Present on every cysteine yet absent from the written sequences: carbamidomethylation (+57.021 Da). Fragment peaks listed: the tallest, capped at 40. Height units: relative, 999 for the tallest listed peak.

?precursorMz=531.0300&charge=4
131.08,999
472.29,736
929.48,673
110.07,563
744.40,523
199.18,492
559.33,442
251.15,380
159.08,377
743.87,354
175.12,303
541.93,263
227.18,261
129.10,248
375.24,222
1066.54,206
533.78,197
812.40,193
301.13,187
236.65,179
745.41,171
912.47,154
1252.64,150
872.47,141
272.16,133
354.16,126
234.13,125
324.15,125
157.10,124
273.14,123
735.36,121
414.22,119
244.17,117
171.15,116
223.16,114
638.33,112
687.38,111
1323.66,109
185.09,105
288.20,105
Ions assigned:
mz,ion
131.08,a2+
472.29,y4+
929.48,y9+
110.07,Imm-H
744.40,y7+
199.18,internal II-CO
559.33,y5+
251.15,internal LH
159.08,b2+
743.87,y13++
175.12,y1+
541.93,y14+++
227.18,internal II
375.24,y3+
1066.54,y10+
533.78,y10++
812.40,y14++
301.13,internal HY
236.65,y4++
1252.64,y11+
872.47,y8+
272.16,b3+
324.15,internal WH
157.10,internal SP-CO
273.14,internal HY-CO
735.36,y13-NH3++
414.22,internal LHY
244.17,a3+
223.16,internal LH-CO
687.38,y6+
1323.66,y12+
185.09,internal SP
288.20,y2+
Match: SAIILHYAWHGQGQSPSIR, confident
Molecular formula: C96H145N29O26
Explained intensity: 90%
Cleavages seen: 16 of 18
Neutral mass: 2120.091 Da

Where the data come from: The origin of the sample is Homo sapiens. Method used for fragmentation: HCD.